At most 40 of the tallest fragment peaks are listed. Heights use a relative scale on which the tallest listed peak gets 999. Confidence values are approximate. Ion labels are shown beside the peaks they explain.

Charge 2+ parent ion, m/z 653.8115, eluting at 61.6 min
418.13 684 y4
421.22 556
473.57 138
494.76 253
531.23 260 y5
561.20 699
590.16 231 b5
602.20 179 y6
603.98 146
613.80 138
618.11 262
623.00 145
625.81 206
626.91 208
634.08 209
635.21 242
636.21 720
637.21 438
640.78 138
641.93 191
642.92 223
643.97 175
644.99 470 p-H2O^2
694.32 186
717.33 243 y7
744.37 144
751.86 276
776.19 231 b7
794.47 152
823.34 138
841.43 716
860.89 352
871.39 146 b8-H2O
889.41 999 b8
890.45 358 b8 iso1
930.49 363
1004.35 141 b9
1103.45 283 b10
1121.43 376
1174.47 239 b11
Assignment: LTPDYDALDVAN
P(correct): 0.99
Close rivals: nothing close
PTMs: none
Elemental formula: C57H87N13O22
Monoisotopic mass: 1305.6089 Da
Share of listed intensity explained: 36%
Backbone bonds with an ion: 7 of 11
Neutral mass: 1305.608 Da
Order taken from the database: L1-Y5

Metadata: Proteolysis: trypsin. How were the ions fragmented? By CID. Fragment m/z values are accurate only to about 0.5.